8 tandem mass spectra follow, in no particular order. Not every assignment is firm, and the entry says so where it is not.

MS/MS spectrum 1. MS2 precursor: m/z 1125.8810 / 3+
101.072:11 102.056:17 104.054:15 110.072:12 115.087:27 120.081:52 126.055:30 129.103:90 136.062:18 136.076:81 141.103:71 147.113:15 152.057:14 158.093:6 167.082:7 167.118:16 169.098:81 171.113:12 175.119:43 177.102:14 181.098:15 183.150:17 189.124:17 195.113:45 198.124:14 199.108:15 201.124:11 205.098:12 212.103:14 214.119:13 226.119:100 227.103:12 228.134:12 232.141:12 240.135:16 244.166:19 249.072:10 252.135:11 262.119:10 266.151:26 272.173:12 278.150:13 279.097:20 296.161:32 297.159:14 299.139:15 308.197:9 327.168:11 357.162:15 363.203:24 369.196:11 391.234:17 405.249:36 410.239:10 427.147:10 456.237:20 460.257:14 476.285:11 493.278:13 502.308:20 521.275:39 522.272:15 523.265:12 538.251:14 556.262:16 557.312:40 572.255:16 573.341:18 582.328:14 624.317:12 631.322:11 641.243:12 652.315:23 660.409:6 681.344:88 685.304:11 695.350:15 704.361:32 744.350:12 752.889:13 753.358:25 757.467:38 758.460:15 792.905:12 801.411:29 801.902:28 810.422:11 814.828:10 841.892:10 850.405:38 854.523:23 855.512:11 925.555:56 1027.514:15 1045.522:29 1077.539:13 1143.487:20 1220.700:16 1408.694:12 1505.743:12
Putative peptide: APPPPLPALAPPTPQMPPPPVS[Phospho]PPTS[Phospho]PGASHGR picked at isotope +2 [good, 90%]; alternatively APPPPLPALAPPTPQMPPPPVS[Phospho]PPT[Phospho]SPGASHGR picked at isotope +2 [speculative, 10%]
Localization is not certain.
PTMs: phosphorylation on S22 and phosphorylation on S26; Chemical formula: C147H231N39O46P2S; Monoisotopic mass: 3372.6131 Da; Intensity explained: 46%
Interpreted peaks for the first candidate: imm Q 101.072 | imm M 104.054 | imm H 110.072 | a2 141.103 | y1-17 158.093 | b2 169.098 | y1 175.119 | internal-PGA 226.119 | y2 232.141 | b3 266.151 | internal-PPT-18 278.150 | internal-PPT 296.161 | internal-PPL 308.197 | internal-TPQ 327.168 | internal-PQM 357.162 | b4 363.203 | y3 369.196 | internal-PPPV 391.234 | internal-PPPL 405.249 | y4 456.237 | b5 460.257 | internal-PPLPA 476.285 | internal-PPTPQ 521.275 | y11-98(2+) 523.265 | y11(2+) 572.255 | b6 573.341 | internal-PPTPQM 652.315 | y7 681.344 | y15-98(2+) 753.358 | y17-98(2+) 850.405 | b9 854.523 | b10 925.555 | y11-98 1045.522 | y11 1143.487 | b13 1220.700 | y28-98(2+) 1408.694 | y30-98(2+) 1505.743

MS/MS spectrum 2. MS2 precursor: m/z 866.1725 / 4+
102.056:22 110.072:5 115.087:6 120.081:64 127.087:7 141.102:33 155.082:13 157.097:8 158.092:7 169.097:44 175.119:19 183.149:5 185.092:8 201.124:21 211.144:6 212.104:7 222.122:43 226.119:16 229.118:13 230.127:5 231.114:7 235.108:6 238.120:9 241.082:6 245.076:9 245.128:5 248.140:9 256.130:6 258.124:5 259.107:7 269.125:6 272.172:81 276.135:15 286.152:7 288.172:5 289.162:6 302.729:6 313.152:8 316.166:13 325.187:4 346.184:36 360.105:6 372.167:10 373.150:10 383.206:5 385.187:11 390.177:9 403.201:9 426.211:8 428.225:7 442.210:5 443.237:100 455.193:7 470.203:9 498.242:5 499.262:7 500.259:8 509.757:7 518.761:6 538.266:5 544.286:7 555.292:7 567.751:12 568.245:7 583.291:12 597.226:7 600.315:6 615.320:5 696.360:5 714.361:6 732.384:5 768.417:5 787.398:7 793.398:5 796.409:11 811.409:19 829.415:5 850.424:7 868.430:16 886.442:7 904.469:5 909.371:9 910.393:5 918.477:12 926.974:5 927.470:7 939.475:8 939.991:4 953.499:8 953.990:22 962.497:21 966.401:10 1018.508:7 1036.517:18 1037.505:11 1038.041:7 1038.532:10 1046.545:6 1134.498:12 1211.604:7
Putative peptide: QFNPLIHEFRPGATPFAPAFSPAGPSQASS[Phospho]PR picked at isotope +2 [fair, 80%]; alternatively QFNPLIHEFRPGATPFAPAFSPAGPSQAS[Phospho]SPR picked at isotope +2 [speculative, 10%]
Localization is not certain.
Interpreted peaks for the first candidate: imm E 102.056 | imm H 110.072 | imm F 120.081 | internal-PG-28 127.087 | internal-AP-28 141.102 | internal-PG 155.082 | internal-SP-28 157.097 | y1-17 158.092 | internal-AP 169.097 | y1 175.119 | internal-PL-28 183.149 | internal-SP 185.092 | internal-PL 211.144 | internal-NP 212.104 | internal-PGA 226.119 | internal-FS 235.108 | internal-SPA-18 238.120 | internal-PF 245.128 | a2 248.140 | internal-SPA 256.130 | b2-18 258.124 | b2-17 259.107 | y2 272.172 | b2 276.135 | internal-PSQ 313.152 | internal-PFA 316.166 | internal-NPL 325.187 | b3-18 372.167 | b3-17 373.150 | b3 390.177 | internal-PAFS 403.201 | b10(3+) 428.225 | y8(2+) 455.193 | b4-17 470.203 | y5-98 499.262 | y11-98(2+) 518.761 | internal-PAGPSQ 538.266 | y11(2+) 567.751 | b5-17 583.291 | b5 600.315 | b6-17 696.360 | y7-98 714.361 | b14-17(2+) 796.409 | y8-98 811.409 | y9-98 868.430 | y8 909.371 | b16-17(2+) 918.477 | b16(2+) 926.974 | b16(2+)+i 927.470 | y10-98 939.475 | b17-18(2+) 953.499 | b17-17(2+) 953.990 | b17(2+) 962.497 | y9 966.401 | y11-98 1036.517 | b19-17(2+) 1038.041 | b19(2+) 1046.545 | y11 1134.498

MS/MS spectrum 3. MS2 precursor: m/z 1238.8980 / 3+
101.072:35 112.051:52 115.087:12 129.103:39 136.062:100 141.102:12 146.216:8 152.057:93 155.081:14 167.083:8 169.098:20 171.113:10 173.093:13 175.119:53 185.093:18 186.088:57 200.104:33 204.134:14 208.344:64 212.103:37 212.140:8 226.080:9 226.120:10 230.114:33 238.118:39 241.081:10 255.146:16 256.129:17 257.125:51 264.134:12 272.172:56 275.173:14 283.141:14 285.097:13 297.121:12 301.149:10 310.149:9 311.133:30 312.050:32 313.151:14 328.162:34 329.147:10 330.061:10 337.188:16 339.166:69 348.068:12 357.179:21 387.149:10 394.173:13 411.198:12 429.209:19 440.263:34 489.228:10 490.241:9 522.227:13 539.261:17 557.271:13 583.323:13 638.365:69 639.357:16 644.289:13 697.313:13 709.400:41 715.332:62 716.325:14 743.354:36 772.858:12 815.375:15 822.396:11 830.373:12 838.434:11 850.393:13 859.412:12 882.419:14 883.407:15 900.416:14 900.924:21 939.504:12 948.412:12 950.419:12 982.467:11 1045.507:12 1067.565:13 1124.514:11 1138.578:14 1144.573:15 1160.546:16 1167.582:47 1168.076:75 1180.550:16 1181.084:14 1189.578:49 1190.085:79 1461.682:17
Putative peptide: GQAATQPSTKDDVSSATAVPSAT[Phospho]PNEAEVTETSEAGK picked at isotope +2 [speculative, 35%]; alternatively GQAATQPSTKDDVSSATAVPS[Phospho]ATPNEAEVTETSEAGK picked at isotope +2 [speculative, 25%]; alternatively GQAATQPS[Phospho]TKDDVSSATAVPSATPNEAEVTETSEAGK picked at isotope +2 [speculative, 5%]
Localization is not certain.
Interpreted peaks for the first candidate: imm Q 101.072 | y1-18 129.103 | b2 186.088 | y2 204.134 | b3 257.125 | y3 275.173 | b4-18 310.149 | b4-17 311.133 | b4 328.162 | b5-18 411.198 | b5 429.209 | b6-18 539.261 | b6 557.271 | b16(2+) 772.858 | y8 822.396 | b18-17(2+) 850.393 | y18-98(2+) 900.416 | y18-98(2+)+i 900.924 | y14 1461.682

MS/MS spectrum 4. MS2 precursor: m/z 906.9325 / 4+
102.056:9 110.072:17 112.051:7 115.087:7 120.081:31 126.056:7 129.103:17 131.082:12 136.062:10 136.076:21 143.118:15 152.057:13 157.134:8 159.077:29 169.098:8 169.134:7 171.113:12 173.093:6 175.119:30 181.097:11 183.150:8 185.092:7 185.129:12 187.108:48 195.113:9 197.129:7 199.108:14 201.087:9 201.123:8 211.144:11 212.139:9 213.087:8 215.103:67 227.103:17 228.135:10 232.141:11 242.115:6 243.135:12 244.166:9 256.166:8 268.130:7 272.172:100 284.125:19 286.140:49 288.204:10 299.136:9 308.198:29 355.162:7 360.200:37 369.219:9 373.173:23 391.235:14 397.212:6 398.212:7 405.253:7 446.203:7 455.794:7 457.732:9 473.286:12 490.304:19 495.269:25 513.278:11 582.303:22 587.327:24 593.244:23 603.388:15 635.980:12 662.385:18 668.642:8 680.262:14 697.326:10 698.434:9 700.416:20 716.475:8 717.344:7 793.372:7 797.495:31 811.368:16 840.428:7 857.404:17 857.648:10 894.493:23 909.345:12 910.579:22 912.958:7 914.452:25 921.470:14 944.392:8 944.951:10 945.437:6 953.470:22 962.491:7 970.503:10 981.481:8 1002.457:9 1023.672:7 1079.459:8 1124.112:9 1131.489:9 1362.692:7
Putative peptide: SATGFSELEASSLAVGLPEGLM[Oxidation]GNS[Phospho]EVGHLNIGAGR picked at isotope +1 [good, 90%]
PTMs: oxidation on M22 and phosphorylation on S25; Chemical formula: C150H244N43O57PS; Monoisotopic mass: 3622.6975 Da; Intensity explained: 29%
Interpreted peaks: imm E 102.056 | imm H 110.072 | imm F 120.081 | a2 131.082 | b2 159.077 | y1 175.119 | internal-AVG 228.135 | y2 232.141 | b3-18 242.115 | internal-EVG-18 268.130 | internal-PEG 284.125 | internal-EVG 286.140 | b4-18 299.136 | y4 360.200 | internal-GLPE 397.212 | b5-18 446.203 | y5 473.286 | y6 587.327 | y19(3+) 668.642 | y7 700.416 | b8 793.372 | y17-98(2+) 840.428 | y9 894.493 | y19-98(2+) 953.470 | y19(2+) 1002.457 | y14-98 1362.692

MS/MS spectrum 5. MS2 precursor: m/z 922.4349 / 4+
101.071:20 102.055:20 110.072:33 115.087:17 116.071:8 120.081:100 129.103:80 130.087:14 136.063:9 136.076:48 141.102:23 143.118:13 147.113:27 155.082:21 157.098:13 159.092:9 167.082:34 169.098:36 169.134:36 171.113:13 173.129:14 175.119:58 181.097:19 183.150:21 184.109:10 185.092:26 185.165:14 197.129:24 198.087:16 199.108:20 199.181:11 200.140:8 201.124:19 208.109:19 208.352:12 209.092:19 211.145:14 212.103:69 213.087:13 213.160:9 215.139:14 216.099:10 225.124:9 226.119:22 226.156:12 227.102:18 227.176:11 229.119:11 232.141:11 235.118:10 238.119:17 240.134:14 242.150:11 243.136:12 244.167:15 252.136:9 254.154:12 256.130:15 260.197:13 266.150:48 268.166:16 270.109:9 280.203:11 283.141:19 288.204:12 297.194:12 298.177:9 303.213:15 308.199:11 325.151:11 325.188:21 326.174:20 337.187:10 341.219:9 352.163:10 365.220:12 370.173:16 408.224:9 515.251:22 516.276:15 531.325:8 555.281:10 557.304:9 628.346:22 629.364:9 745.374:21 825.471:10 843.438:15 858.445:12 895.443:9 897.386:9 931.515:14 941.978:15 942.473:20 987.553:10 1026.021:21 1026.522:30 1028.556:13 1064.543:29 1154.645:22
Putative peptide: KSQAAAASGASSPAPN[Deamidated]AS[Phospho]PAPASSAYNKPYTGDVEKR picked at isotope +1 [speculative, 30%]; alternatively KSQAAAASGASS[Phospho]PAPNASPAPASSAYNKPYTGDVEKR picked at isotope +2 [speculative, 25%]; alternatively KSQAAAASGASSPAPNAS[Phospho]PAPASSAYNKPYTGDVEKR picked at isotope +2 [speculative, 15%]; alternatively KSQAAAASGAS[Phospho]SPAPNASPAPASSAYNKPYTGDVEKR picked at isotope +2 [speculative, 5%]
Interpreted peaks for the first candidate: imm Q 101.071 | imm E 102.055 | imm Y 136.076 | y1 175.119 | b2-17 199.108 | y2 303.213 | y4 531.325 | b6 557.304 | b7 628.346 | b10 843.438 | y17(2+) 941.978 | y17(2+)+i 942.473 | y19(2+) 1026.021 | y19(2+)+i 1026.522 | y9 1064.543

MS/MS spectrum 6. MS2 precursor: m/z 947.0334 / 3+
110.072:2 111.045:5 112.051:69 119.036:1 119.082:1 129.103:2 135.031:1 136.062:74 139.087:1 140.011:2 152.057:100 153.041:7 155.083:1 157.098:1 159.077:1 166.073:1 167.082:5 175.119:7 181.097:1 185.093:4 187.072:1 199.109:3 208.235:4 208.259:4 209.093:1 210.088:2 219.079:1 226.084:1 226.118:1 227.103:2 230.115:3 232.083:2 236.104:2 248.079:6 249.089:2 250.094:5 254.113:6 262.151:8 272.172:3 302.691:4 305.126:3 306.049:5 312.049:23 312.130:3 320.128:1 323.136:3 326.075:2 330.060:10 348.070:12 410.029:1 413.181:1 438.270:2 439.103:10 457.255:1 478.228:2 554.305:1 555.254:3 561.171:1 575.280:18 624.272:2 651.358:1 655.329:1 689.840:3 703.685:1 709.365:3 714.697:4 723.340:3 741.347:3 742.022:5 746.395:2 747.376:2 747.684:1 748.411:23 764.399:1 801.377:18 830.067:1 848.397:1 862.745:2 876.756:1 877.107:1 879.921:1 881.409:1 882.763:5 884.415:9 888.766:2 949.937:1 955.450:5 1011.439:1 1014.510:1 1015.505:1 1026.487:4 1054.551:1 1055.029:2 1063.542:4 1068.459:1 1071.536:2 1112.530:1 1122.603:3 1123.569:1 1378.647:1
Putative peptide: SSHTAASVT[Phospho]EDNDATM[Oxidation]AAT[Phospho]PEPSESR picked at isotope +1 [tentative, 50%]; alternatively SSHTAAS[Phospho]VTEDNDATM[Oxidation]AAT[Phospho]PEPSESR picked at isotope +1 [speculative, 25%]; alternatively SSHTAASVTEDNDAT[Phospho]M[Oxidation]AAT[Phospho]PEPSESR picked at isotope +1 [speculative, 20%]
Localization is not certain.
Interpreted peaks for the first candidate: imm H 110.072 | y1 175.119 | y2 262.151 | b3 312.130 | b4 413.181 | y4 478.228 | b6 555.254 | y5 575.280 | b7-18 624.272 | b8-18 723.340 | b8 741.347 | y7 801.377 | y8-98 884.415 | y9-98 955.450 | y10-98 1026.487 | b11-98 1068.459

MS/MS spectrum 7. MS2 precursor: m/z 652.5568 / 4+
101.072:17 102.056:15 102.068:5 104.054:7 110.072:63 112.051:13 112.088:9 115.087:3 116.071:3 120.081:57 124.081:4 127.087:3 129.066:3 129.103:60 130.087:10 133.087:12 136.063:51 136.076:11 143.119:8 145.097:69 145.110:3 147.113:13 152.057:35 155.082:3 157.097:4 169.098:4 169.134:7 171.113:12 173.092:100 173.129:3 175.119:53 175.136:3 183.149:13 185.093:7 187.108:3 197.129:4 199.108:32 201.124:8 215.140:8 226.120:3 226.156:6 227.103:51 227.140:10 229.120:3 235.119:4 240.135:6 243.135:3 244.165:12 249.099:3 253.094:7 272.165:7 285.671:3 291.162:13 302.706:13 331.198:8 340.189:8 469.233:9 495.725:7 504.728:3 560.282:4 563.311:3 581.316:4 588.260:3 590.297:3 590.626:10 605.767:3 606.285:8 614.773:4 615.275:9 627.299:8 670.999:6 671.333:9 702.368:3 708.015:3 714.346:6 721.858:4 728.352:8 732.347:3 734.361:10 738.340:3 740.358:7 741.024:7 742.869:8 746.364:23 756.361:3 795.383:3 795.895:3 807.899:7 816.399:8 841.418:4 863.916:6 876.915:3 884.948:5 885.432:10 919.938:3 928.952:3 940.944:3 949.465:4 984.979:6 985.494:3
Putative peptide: unidentified

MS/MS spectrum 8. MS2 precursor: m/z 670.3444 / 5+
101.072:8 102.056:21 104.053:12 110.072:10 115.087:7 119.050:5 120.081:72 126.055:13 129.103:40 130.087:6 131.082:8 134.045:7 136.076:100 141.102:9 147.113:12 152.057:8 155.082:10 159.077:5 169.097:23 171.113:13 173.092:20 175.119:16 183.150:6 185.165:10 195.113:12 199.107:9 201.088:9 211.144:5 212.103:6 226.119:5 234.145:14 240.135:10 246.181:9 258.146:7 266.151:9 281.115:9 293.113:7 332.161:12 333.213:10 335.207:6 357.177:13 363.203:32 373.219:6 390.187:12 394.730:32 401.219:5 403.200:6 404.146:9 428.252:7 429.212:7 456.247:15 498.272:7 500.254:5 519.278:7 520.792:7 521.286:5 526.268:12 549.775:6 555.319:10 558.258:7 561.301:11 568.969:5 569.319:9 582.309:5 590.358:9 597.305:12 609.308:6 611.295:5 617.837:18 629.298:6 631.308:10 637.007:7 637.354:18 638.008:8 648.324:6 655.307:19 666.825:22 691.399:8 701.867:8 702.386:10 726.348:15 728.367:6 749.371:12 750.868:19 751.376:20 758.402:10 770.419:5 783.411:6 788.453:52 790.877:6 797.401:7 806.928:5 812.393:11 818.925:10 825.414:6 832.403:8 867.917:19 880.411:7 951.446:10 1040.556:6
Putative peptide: SGKKS[Phospho]PAPPPAYAPAYAPPPAYEAVPTSAVVSK picked at isotope +1 [fair, 75%]; alternatively S[Phospho]GKKSPAPPPAYAPAYAPPPAYEAVPTSAVVSK picked at isotope +1 [speculative, 15%]
Localization is not certain.
Interpreted peaks for the first candidate: imm E 102.056 | y1-18 129.103 | y1-17 130.087 | imm Y 136.076 | y1 147.113 | y2 234.145 | internal-APA 240.135 | internal-SAV 258.146 | internal-PAP 266.151 | internal-PAY 332.161 | y3 333.213 | internal-PTSA 357.177 | internal-PAPP 363.203 | y8(2+) 394.730 | internal-PAYA 403.200 | internal-PPAY 429.212 | internal-PTSAV 456.247 | internal-PPAYA 500.254 | internal-PPPAY 526.268 | b11(2+) 549.775 | internal-PPAYE 558.258 | b12-98(2+) 582.309 | y6 590.358 | internal-PPPAYA 597.305 | b18(3+) 611.295 | b13-98(2+) 617.837 | internal-PPAYEA 629.298 | b12(2+) 631.308 | internal-PPPAYE 655.307 | b13(2+) 666.825 | y7 691.399 | b15-98(2+) 701.867 | b15(2+) 750.868 | b15(2+)+i 751.376 | y15(2+) 758.402 | b16-98(2+) 783.411 | y8 788.453 | y16(2+) 806.928 | b17-98(2+) 818.925 | b16(2+) 832.403 | b17(2+) 867.917

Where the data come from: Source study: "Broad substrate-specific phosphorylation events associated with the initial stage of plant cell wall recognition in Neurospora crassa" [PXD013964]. The sample was prepared from Neurospora crassa. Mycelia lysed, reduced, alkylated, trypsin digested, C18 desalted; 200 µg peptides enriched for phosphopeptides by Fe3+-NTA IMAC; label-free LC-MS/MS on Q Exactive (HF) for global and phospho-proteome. The digestion used trypsin.